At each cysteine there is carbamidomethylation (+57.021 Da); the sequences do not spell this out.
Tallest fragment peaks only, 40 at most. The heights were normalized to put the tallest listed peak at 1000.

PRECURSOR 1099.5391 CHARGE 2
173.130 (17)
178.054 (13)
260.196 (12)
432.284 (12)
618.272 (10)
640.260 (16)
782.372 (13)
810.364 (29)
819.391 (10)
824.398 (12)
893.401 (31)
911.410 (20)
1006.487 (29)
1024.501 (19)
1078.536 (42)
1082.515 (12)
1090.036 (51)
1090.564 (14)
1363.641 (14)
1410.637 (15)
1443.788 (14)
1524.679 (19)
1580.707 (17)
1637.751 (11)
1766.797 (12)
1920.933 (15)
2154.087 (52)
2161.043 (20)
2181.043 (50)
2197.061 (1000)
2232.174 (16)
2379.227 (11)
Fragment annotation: 260.196: y2 +IK, 432.284: y4 +TA, 1443.788: y13, 1920.933: y17, 640.260: b5, 1410.637: b12, 1524.679: b13 +N, 1637.751: b14 +I, 819.391: b14(2+), 1766.797: b15 +E, 810.364: b14-H2O(2+)
Putative peptide: (carb)-AYTNFDAERDALNIETAIK
Probability correct: 35%

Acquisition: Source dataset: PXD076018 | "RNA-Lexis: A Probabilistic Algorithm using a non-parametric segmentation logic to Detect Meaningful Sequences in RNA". The sample originates from Homo sapiens. Protein cleavage by trypsin. Acquisition instrument: Orbitrap Exploris 480. Multiply charged fragments may be listed at their singly charged m/z, since the data were charge-deconvoluted.